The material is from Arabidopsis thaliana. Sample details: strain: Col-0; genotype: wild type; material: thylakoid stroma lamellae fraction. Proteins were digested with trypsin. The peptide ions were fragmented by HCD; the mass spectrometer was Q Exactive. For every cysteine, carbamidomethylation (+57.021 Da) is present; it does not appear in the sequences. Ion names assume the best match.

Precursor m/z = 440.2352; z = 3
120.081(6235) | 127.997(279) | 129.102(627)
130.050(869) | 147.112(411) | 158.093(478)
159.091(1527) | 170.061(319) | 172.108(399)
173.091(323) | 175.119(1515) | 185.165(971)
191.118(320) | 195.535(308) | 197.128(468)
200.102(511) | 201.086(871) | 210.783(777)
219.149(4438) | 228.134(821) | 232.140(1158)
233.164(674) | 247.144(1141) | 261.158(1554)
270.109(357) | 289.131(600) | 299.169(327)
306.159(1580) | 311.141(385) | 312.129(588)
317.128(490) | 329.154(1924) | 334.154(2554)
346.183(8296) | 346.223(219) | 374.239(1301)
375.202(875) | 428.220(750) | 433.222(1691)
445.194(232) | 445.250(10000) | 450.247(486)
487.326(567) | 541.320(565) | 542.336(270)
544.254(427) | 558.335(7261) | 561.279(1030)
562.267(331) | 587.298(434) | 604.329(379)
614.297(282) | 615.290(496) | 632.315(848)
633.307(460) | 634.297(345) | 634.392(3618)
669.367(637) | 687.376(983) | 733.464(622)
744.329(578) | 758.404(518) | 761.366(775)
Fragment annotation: 175.119 y1 | 232.140 y2 | 346.183 y3 | 445.250 y4 | 558.335 y5 | 687.376 y6 | 758.404 y7 | 334.154 b2 | 433.222 b3 | 561.279 b4 | 632.315 b5 | 761.366 b6 | 158.093 y1-17 | 329.154 y3-17 | 428.220 y4-17 | 669.367 y6-18 | 544.254 b4-17 | 615.290 b5-17 | 744.329 b6-17 | 306.159 a2 | 172.108 int(QA-28) | 173.091 int(AE-28) | 200.102 int(QA) | 201.086 int(AE) | 219.149 int(FV-28) | 228.134 int(VQ) | 247.144 int(FV) | 299.169 int(VQA) | 375.202 int(FVQ) | 120.081 Imm-F | 159.091 Imm-W
Match: WFVQAELVNGR - very high
Modified residues: none
Chemical formula: C61H91N17O16
Monoisotopic mass: 1317.6830 Da
Precursor mass error: +0.6 ppm
Intensity explained: 75%
Backbone bonds with an ion: 9 of 10
Protein: Chlorophyll a-b binding protein 4, chloroplastic (LHCA4, P27521)
Taxon: Arabidopsis thaliana